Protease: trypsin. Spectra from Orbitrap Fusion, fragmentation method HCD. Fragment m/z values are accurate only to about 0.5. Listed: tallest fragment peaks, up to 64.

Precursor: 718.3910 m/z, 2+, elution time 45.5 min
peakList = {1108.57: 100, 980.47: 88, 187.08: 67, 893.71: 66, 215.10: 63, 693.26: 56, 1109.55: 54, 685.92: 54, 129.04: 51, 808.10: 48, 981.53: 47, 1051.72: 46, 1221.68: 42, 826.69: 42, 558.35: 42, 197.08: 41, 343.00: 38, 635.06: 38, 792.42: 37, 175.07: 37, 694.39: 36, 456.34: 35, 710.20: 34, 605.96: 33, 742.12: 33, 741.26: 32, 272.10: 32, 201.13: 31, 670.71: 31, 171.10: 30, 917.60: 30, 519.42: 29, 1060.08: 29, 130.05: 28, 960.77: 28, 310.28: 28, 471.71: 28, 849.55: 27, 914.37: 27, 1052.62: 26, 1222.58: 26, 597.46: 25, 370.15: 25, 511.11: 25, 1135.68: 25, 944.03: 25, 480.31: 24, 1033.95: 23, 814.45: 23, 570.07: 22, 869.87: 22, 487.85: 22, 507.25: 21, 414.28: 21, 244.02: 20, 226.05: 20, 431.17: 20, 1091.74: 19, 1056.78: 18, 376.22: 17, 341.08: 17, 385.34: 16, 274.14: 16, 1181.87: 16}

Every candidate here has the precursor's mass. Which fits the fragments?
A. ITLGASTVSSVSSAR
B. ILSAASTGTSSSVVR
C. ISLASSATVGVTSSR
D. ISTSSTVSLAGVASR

ITLGASTVSSVSSAR, option A. b and y ions matched to peaks: 14 for A, 8 for B, 5 for C and 4 for D.

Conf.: almost certain
Fragment annotation: 1108.57 -> y12 | 980.47 -> y10 | 187.08 -> a2 | 215.10 -> b2 | 693.26 -> y7 | 1109.55 -> y12 13C | 981.53 -> y10 13C | 1051.72 -> y11 | 1221.68 -> y13 | 197.08 -> b2-18 | 792.42 -> y8 | 175.07 -> y1 | 456.34 -> b5 | 917.60 -> b10 | 519.42 -> y5 | 310.28 -> b3-18 | 1052.62 -> y11 13C | 1222.58 -> y13 13C | 385.34 -> b4